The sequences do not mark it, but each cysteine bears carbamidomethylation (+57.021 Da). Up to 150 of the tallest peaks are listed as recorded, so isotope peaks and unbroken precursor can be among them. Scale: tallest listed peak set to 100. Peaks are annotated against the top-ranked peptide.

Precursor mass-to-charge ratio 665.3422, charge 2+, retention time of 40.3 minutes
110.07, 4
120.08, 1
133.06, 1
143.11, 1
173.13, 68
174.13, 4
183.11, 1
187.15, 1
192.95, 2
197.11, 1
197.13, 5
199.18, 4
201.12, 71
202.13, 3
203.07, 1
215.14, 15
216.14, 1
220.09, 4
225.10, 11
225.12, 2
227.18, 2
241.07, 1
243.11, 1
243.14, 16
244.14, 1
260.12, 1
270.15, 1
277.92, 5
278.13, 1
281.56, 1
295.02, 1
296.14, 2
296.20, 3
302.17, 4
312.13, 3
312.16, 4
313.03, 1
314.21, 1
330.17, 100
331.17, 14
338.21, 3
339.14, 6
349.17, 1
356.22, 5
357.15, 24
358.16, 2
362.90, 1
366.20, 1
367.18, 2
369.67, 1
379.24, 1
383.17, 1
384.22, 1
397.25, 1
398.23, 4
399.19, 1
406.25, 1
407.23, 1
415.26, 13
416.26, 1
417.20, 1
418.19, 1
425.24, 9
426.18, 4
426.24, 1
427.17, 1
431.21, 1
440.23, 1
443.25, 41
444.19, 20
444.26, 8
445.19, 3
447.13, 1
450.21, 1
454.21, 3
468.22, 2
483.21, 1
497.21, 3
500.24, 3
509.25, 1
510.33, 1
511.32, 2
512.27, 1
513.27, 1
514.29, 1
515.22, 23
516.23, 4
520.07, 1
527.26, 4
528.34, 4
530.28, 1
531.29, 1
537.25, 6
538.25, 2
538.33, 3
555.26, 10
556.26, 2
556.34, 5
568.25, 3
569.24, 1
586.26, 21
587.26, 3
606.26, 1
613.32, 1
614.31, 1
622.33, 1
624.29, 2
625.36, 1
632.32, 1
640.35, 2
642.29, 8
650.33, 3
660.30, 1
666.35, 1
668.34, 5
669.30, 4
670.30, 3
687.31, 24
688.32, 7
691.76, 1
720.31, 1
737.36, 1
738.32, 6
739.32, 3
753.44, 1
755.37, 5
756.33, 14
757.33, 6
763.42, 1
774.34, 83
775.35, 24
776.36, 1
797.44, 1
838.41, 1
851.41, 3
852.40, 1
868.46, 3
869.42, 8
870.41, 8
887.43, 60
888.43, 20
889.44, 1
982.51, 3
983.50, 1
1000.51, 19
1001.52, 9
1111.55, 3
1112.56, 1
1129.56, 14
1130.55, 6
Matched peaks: [(330.17, "b3"), (774.34, "y8"), (201.12, "b2"), (173.13, "a2"), (887.43, "y9"), (443.25, "b4"), (775.35, "y8 isotope"), (687.31, "y7"), (357.15, "y3"), (515.22, "y5"), (586.26, "y6"), (888.43, "y9 isotope"), (444.19, "y4"), (1000.51, "y10"), (243.14, "internal LE"), (215.14, "internal LE-28"), (756.33, "y8-18"), (1129.56, "y11"), (331.17, "b3 isotope"), (415.26, "a4"), (225.10, "internal SH"), (1001.52, "y10 isotope"), (425.24, "b4-18"), (444.26, "b4 isotope"), (869.42, "y9-18"), (688.32, "y7 isotope"), (757.33, "y8-18 isotope"), (339.14, "y3-18"), (1130.55, "y11 isotope"), (356.22, "internal LEI"), (556.34, "b5"), (669.30, "y7-18"), (199.18, "internal II-28"), (220.09, "y2"), (302.17, "a3"), (110.07, "H immonium"), (174.13, "a2 isotope"), (426.18, "y4-18"), (528.34, "a5"), (516.23, "y5 isotope"), (202.13, "b2 isotope"), (497.21, "y5-18"), (587.26, "y6 isotope"), (982.51, "y10-18"), (445.19, "y4 isotope"), (1111.55, "y11-18"), (538.33, "b5-18"), (312.13, "internal SHS"), (568.25, "y6-18"), (338.21, "internal LEI-18"), (296.20, "internal IIS-18"), (296.14, "internal ASH"), (358.16, "y3 isotope"), (225.12, "internal LE-18"), (227.18, "internal II"), (367.18, "internal AASH"), (314.21, "internal IIS"), (416.26, "a4 isotope"), (383.17, "internal ASHS"), (889.44, "y9 2nd isotope"), (203.07, "y2-17"), (1112.56, "y11-18 isotope"), (133.06, "y1"), (569.24, "y6-17"), (244.14, "internal LE isotope"), (797.44, "b8-18"), (278.13, "internal ASH-18"), (426.24, "b4-18 isotope"), (625.36, "b6-18"), (197.11, "internal SH-28"), (183.11, "b2-18"), (216.14, "internal LE-28 isotope")]
First choice: SLEIISTAASHSN
Confidence: very strong, 99%
Competing matches: n/a
Modifications: none | Formula: C55H92N16O22 | Theoretical neutral mass: 1328.6572 Da | Mass error: +9.5 ppm | Matched intensity: 85% | Species: Homo sapiens | Precursor neutral mass: 1328.670 Da

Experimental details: The sample was obtained from Homo sapiens. How were the ions fragmented? By HCD.